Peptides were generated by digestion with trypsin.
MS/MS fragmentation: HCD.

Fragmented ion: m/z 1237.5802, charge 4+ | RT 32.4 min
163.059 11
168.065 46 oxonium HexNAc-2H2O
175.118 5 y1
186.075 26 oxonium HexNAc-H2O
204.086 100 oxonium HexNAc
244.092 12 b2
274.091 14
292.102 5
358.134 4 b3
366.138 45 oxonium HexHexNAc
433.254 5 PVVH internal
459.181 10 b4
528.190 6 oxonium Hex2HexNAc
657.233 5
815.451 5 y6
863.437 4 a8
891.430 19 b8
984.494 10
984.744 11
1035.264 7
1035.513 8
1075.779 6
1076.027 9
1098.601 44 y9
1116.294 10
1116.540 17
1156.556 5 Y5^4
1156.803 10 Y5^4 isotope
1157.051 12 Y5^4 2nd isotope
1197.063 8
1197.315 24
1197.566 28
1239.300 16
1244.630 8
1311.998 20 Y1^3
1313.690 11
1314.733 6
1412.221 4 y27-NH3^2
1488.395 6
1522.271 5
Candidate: DQNTPVVHPPPTPGSC(+57.02)GHGGVVNISKPSVVQLNWR with an N-glycan of about 1216 Da, composition not settled - 90%
Measured neutral mass: 4946.292 Da